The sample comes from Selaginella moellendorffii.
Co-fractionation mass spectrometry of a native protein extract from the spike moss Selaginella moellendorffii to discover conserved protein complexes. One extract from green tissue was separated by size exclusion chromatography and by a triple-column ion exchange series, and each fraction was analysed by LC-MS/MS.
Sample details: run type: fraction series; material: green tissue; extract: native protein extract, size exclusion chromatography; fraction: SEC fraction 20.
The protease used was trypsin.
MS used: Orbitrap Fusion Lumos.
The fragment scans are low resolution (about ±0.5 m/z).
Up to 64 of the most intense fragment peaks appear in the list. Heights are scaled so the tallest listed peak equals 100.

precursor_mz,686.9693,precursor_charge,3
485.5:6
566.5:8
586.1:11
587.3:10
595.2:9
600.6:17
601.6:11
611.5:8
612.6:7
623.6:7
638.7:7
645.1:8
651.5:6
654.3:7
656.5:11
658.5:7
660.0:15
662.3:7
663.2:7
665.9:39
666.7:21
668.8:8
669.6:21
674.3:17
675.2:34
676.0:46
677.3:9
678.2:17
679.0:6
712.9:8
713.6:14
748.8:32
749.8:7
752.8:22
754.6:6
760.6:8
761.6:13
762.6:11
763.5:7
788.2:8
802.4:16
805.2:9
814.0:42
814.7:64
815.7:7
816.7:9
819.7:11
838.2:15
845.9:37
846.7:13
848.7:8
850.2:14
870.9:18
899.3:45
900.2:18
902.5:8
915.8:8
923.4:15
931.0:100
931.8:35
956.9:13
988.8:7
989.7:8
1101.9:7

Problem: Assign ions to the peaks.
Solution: y3 = 485.5, y4 = 600.6, y5 = 713.6, y6 = 814.7, y11++ = 712.9, y12++ = 748.8, y13++ = 814.0, y14++ = 870.9, y15++ = 899.3, y16++ = 956.9, b9 = 988.8, b11++ = 623.6, b12++ = 674.3, b14++ = 788.2, y6 isotope = 815.7

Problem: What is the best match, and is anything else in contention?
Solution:
  M(+15.99)DGLMATHDQETLDYFR (very strong, 98%)

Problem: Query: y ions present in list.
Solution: y3, y4, y5, y6, y11, y12, y13, y14, y15 and y16.

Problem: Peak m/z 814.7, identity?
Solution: The peak at m/z 814.7 is the ion y6, which here means the last 6 residues (TLDYFR), charge 1+.